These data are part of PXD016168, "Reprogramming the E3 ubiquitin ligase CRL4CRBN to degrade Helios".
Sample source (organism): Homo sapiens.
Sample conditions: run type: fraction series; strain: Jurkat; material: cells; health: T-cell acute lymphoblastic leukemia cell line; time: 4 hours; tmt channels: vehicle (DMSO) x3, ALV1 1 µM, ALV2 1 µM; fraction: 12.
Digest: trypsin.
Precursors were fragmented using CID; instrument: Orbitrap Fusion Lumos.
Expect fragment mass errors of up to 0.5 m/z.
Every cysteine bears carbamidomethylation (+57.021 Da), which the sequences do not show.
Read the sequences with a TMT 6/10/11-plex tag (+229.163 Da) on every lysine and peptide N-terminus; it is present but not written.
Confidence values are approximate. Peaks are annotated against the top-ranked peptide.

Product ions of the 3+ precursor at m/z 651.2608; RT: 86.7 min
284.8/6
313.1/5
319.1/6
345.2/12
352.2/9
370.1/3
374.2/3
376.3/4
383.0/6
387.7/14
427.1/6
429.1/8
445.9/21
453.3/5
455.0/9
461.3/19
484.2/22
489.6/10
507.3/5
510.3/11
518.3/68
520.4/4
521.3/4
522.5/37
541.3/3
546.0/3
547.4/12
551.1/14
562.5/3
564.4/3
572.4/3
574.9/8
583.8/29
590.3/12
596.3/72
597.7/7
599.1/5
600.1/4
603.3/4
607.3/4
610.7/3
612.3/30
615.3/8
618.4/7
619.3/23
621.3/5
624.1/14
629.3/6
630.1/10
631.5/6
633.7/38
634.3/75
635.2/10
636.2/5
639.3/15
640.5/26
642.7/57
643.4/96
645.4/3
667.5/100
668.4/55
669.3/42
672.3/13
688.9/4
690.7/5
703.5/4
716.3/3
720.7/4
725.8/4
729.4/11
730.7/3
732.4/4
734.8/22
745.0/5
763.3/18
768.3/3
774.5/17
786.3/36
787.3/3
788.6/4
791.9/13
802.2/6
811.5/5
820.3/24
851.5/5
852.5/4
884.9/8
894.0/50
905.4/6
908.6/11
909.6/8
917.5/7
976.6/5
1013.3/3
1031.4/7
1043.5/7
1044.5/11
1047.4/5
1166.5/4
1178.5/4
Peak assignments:
mz,ion
313.1,y2+
370.1,y3+
427.1,y4+
484.2,y5+
615.3,y6+
672.3,y7+
729.4,y8+
786.3,y9+
917.5,y10+
1031.4,y12+
345.2,b1+
518.3,b9++
1166.5,b10+
583.8,b10++
612.3,b11++
734.8,b14++
763.3,b15++
791.9,b16++
820.3,b17++
894.0,b18++
574.9,b10-H2O++
787.3,y9+ 13C
ID: DPGMGAM[+31.9898]GGMGGGMGGGM[+15.9949]F
Conf.: speculative, 35%
Could also be: DPGM[+31.9898]GAMGGMGGGMGGGM[+15.9949]F [speculative, 5%]; none of these [tentative, 60%]
These differ only in where the modification sits.
Observed mass: 1950.761 Da